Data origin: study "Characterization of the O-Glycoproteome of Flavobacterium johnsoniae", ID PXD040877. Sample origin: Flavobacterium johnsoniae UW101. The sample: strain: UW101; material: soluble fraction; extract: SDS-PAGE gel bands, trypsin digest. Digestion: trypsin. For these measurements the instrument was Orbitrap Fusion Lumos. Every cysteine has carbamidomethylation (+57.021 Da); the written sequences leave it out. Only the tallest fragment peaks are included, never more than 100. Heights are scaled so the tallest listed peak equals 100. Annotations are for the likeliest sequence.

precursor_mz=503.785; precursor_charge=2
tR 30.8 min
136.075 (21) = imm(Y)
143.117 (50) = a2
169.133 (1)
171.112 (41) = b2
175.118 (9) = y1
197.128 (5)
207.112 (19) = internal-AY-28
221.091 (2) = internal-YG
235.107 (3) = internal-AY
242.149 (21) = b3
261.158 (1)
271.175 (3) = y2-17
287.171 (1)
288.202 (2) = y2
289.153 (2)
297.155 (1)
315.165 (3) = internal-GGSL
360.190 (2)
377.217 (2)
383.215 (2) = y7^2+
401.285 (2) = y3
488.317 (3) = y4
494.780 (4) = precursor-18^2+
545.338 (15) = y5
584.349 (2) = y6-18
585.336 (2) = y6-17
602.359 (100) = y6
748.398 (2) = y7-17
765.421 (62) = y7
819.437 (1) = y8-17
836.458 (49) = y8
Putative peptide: GLAYGGSLIR
P(correct): 99%
Theoretical neutral mass: 1005.5607 Da
Explained intensity: 96%
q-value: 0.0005
Protein: Glutamate dehydrogenase (Fjoh_0708, A5FM33)
Protein positions: 196-205
Species: Flavobacterium johnsoniae
Precursor neutral mass: 1005.555 Da